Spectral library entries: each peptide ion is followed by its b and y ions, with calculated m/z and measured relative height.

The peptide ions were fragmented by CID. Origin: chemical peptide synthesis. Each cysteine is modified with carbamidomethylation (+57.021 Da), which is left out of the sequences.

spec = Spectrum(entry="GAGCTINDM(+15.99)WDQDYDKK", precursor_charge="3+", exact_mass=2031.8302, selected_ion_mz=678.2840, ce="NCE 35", masses=[275.208,277.153,346.118,390.235,398.695,447.166,456.209,549.249,553.298,560.250,668.325,674.293,737.301,789.320,793.843,796.384,844.367,911.411,924.382,936.355,943.870,952.893,1097.490,1122.434,1237.461,1244.525,1365.520,1473.595,1480.547,1758.637], heights=[5,1,5,2,3,2,2,1,2,3,6,1,38,1,41,3,100,2,18,1,7,83,1,1,1,1,1,1,1,1], ion=["y2","y4^2","b4","y3","y6^2","b5","y7^2","y8^2","y4","b6","y5","b7","y11^2","b8","y12^2","y6","y13^2","y7","y14^2","b9","b16^2","y15^2","y8","b10","b11","y9","b12","y11","b13","b15"])

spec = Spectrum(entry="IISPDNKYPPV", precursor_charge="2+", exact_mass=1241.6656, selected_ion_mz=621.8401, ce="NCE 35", masses=[215.139,227.175,302.179,312.192,314.207,359.200,411.260,416.714,465.240,466.248,475.255,508.756,514.774,526.287,563.301,565.298,603.350,640.330,717.393,768.425,832.420,929.473,931.488,1016.505,1028.541,1125.594,1129.589], heights=[13,11,1,62,15,1,1,1,23,2,3,100,24,4,11,10,14,1,3,5,1,42,86,51,9,1,1], ion=["y2","b2","y5^2","y3","b3","y6^2","b4","y7^2","y8^2","b8^2","y4","y9^2","b9^2","b5","b10^2","y10^2","y5","b6","y6","b7","y7","y8","b8","y9","b9","b10","y10"])

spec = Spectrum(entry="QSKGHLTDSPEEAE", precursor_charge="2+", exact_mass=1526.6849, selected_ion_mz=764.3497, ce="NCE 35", masses=[216.098,219.098,344.193,348.140,401.214,477.183,526.262,538.273,564.246,574.235,590.783,651.357,655.305,656.804,661.268,690.823,700.320,752.405,776.294,867.432,877.342,954.464,990.426,1051.517,1127.485,1180.559,1184.507,1309.602,1312.602,1380.639,1399.634], heights=[1,1,1,4,1,2,1,7,2,72,7,19,55,7,100,67,9,4,7,44,43,23,20,1,4,8,11,2,3,1,1], ion=["b2","y2","b3","y3","b4","y4","b10^2","b5","y10^2","y5","b11^2","b6","b12^2","y12^2","y6","b13^2","y13^2","b7","y7","b8","y8","b9","y9","b10","y10","b11","y11","b12","y12","b13","y13"])

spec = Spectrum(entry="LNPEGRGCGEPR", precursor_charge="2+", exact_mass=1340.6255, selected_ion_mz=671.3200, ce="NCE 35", masses=[228.134,272.172,325.187,334.180,338.148,401.214,416.198,444.709,454.230,458.236,471.217,509.230,511.251,557.757,584.264,614.778,618.266,667.352,675.288,724.374,831.389,884.404,888.410,941.426,1070.468,1114.506,1167.521], heights=[1,55,1,1,1,1,1,16,1,2,1,1,1,8,1,4,5,1,1,1,1,1,1,4,100,1,2], ion=["b2","y2","b3","b6^2","y6^2","y3","y7^2","y8^2","b4","y4","b9^2","y9^2","b5","y10^2","b11^2","y11^2","y5","b6","y6","b7","y7","b8","y8","b9","b10","y10","b11"])

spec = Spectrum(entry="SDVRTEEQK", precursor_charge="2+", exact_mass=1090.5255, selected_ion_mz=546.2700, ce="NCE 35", masses=[203.066,229.622,275.171,280.145,302.135,317.656,395.706,404.214,409.188,445.241,458.236,473.217,533.257,559.283,634.304,688.326,790.405,817.369,889.474,945.427,1004.501], heights=[1,1,5,1,1,1,1,2,1,100,1,1,1,1,1,6,1,17,1,7,1], ion=["b2","b4^2","y2","b5^2","b3","y5^2","y6^2","y3","b7^2","y7^2","b4","b8^2","y4","b5","y5","b6","y6","b7","y7","b8","y8"])

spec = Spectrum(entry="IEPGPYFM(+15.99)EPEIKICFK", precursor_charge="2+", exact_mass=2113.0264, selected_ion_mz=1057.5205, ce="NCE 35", masses=[340.187,397.208,454.212,494.261,567.296,582.310,655.828,657.324,695.391,729.362,774.376,804.393,808.475,859.420,887.931,910.934,936.457,951.428,984.468,1000.978,1034.570,1080.471,1163.613,1177.523,1306.566,1310.648,1419.650,1457.717,1547.745,1620.780,1660.829,1717.833,1774.854,1820.860,1871.907,1967.928], heights=[1,1,1,1,1,1,1,1,1,1,1,1,1,4,1,1,100,1,1,1,4,1,1,1,1,1,1,1,1,1,1,1,1,1,1,1], ion=["b3","b4","y3","b5","y4","y9^2","y10^2","b6","y5","y11^2","b13^2","b7","y6","y13^2","y14^2","b15^2","y15^2","b8","b16^2","y16^2","y8","b9","y9","b10","b11","y10","b12","y11","b13","y12","b14","y13","y14","b15","y15","b16"])

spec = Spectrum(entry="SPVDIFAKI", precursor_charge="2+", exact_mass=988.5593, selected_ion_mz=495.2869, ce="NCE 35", masses=[185.092,260.197,284.160,296.197,331.234,399.187,403.245,429.740,451.771,478.302,512.271,591.386,659.340,706.413,730.377,805.482,858.472,902.535], heights=[22,21,24,2,19,34,22,78,100,63,28,38,18,87,51,59,55,2], ion=["b2","y2","b3","y5^2","y3","b4","y7^2","b8^2","y8^2","y4","b5","y5","b6","y6","b7","y7","b8","y8"])

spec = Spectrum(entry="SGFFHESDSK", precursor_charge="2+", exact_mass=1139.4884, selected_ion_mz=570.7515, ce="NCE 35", masses=[234.145,283.127,292.129,349.172,351.656,353.153,425.190,436.204,439.198,454.183,497.699,498.725,527.235,565.246,576.257,702.305,705.299,792.331,849.374,907.358,994.390,996.442,1053.464], heights=[43,1,31,6,12,1,42,29,6,1,1,64,32,17,5,100,35,11,69,98,23,7,1], ion=["y2","y5^2","b3","y3","y6^2","b6^2","y7^2","y4","b4","b8^2","b9^2","y8^2","y9^2","y5","b5","y6","b6","b7","y7","b8","b9","y8","y9"])

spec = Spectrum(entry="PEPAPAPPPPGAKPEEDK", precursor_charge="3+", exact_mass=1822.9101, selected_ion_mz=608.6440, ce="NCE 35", masses=[196.095,227.103,262.140,309.142,324.155,373.190,391.182,395.193,408.709,437.219,485.746,492.245,520.225,563.282,582.798,617.278,631.325,652.854,660.335,666.843,715.370,717.375,745.373,750.888,757.388,781.896,799.415,816.410,839.410,854.441,863.936,873.431,951.493,970.484,1008.515,1067.537,1079.552,1164.589,1207.647,1261.642,1332.679,1429.732,1500.769], heights=[1,8,2,1,1,1,1,6,1,1,1,1,1,7,4,1,30,1,1,2,44,1,1,3,1,5,100,1,1,1,1,1,1,2,1,2,1,1,1,1,1,1,1], ion=["y3^2","b2","y2","y5^2","b3","y6^2","y3","b4","y7^2","y8^2","y9^2","b5","y4","b6","y11^2","y5","y12^2","b14^2","b7","y13^2","y14^2","b15^2","y6","y15^2","b8","b16^2","y16^2","y7","b17^2","b9","y17^2","y8","b10","y9","b11","y10","b12","y11","b13","y12","y13","y14","y15"])

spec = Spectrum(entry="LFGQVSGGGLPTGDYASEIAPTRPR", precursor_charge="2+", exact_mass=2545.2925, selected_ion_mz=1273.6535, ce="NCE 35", masses=[428.273,446.240,529.320,545.308,626.373,632.340,688.352,689.362,697.410,746.383,767.386,803.405,810.494,815.913,872.455,900.966,916.489,929.476,939.537,957.987,1001.503,1013.541,1026.569,1051.037,1097.606,1114.589,1143.577,1171.611,1186.598,1260.670,1286.638,1375.696,1432.718,1449.701,1520.738,1533.766,1607.770,1630.818,1736.813,1743.902,1800.924,1849.897,1857.945,1914.967,1920.934], heights=[1,1,1,2,4,2,1,1,6,2,1,5,12,7,4,4,15,7,3,9,7,1,5,5,6,6,14,1,2,100,7,3,3,1,2,1,1,10,3,1,1,1,1,1,2], ion=["y3","b4","y4","b5","y5","b6","y12^2","b7","y6","b8","y14^2","b9","y7","y15^2","y16^2","y17^2","b10","y18^2","y8","y19^2","y20^2","b11","y9","y21^2","y10","b12","y23^2","b13","b24^2","y11","b14","y12","y13","b15","b16","y14","b17","y15","b18","y16","y17","b19","y18","y19","b20"])

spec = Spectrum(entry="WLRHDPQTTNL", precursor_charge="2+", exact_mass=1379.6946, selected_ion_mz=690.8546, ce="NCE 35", masses=[246.145,300.171,347.193,354.682,403.209,448.240,456.272,463.222,467.238,517.762,541.273,568.286,576.299,593.331,625.307,673.352,708.358,788.378,805.410,925.437,933.469,1034.517,1081.538,1135.564,1194.623,1249.607], heights=[1,2,3,1,1,3,7,2,5,9,10,16,3,12,100,96,85,4,1,6,18,7,6,3,1,1], ion=["y2","b2","y3","b5^2","b6^2","y4","b3","y8^2","b7^2","b8^2","y9^2","b9^2","y5","b4","b10^2","y6","b5","y7","b6","y8","b7","b8","y9","b9","y10","b10"])

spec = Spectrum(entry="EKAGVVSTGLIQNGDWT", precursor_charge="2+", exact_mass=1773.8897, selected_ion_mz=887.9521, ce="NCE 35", masses=[258.145,306.145,329.182,386.203,415.224,421.172,478.193,485.272,528.308,584.340,592.236,592.338,649.359,671.372,720.295,735.383,772.420,823.431,828.423,833.379,942.525,946.463,1003.484,1055.609,1104.532,1183.668,1191.564,1290.632,1297.711,1354.733,1389.701,1446.722,1469.759,1517.759,1655.839], heights=[2,14,3,1,5,1,2,8,8,41,18,18,5,12,94,33,20,6,83,46,32,7,26,90,27,46,100,42,20,6,3,6,38,17,1], ion=["b2","y2","b3","b4","b9^2","y3","y4","b5","b11^2","b6","y5","b12^2","b13^2","b7","y6","b15^2","b8","y16^2","b16^2","y7","b10","y8","y9","b11","y10","b12","y11","y12","b13","b14","y13","y14","b15","y15","b16"])

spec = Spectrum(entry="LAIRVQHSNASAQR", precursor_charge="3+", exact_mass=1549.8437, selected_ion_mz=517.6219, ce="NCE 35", masses=[152.092,175.119,185.128,231.127,266.646,277.195,298.213,303.178,323.667,341.224,367.183,374.215,409.753,435.712,453.269,454.314,461.247,510.291,532.284,545.809,549.276,553.382,589.325,624.844,627.327,646.327,681.441,683.869,688.873,719.387,733.359,818.500,870.418,905.532,998.476,1019.574,1090.612,1097.545,1248.681], heights=[1,25,7,1,1,1,4,11,2,7,12,21,99,51,88,68,70,23,58,30,7,8,12,10,16,100,71,88,14,66,85,68,15,5,1,1,1,1,1], ion=["y2^2","y1","b2","y4^2","y5^2","b5^2","b3","y2","y6^2","b6^2","y7^2","y3","b7^2","y8^2","b8^2","b4","y4","b9^2","y5","b10^2","y10^2","b5","b11^2","b12^2","y11^2","y6","b6","y12^2","b13^2","y13^2","y7","b7","y8","b8","y9","b9","b10","y10","b12"])